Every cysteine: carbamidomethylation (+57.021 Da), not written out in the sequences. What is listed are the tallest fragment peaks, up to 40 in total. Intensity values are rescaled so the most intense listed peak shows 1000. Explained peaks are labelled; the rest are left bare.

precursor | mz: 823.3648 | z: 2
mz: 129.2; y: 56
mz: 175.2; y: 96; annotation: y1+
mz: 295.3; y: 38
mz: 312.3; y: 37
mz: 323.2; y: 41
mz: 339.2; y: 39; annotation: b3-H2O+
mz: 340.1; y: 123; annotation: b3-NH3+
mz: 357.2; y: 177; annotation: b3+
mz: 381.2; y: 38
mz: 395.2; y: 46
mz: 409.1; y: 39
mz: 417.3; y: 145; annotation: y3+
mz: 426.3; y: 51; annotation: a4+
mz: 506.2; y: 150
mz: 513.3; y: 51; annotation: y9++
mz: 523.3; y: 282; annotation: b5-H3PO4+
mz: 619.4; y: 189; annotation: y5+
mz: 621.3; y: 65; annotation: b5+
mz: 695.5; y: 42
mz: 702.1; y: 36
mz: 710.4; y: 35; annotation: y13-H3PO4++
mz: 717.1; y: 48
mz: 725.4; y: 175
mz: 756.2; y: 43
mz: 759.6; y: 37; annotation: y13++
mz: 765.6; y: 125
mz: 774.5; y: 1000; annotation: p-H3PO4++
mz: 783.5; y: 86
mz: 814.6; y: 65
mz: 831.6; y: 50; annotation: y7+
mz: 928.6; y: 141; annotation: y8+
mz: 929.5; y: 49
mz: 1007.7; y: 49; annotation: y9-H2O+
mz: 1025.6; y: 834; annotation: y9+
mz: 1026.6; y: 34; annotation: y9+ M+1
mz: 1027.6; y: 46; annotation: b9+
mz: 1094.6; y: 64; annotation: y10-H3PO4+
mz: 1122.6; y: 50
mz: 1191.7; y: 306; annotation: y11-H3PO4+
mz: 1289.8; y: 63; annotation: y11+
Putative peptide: KNNPS(ph)PPPDSDLER
Confidence: 99%
Formula: C65H105N20O28P | Monoisotopic mass: 1644.7145 Da | Mass error: +0.3 ppm | Bond coverage: 8 of 13 | Protein match: Protein phosphatase EYA4 (EYA4, O95677) | Organism: Homo sapiens | Measured neutral mass: 1644.715 Da

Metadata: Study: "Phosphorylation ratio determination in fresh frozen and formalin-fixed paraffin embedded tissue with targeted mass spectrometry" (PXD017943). The sample comes from Homo sapiens. Sample conditions: material: fresh frozen brain tissue; clinical group: glioblastoma multiforme. For these measurements the instrument was Orbitrap Fusion Lumos. MS2 resolution: low (0.5 m/z tolerance).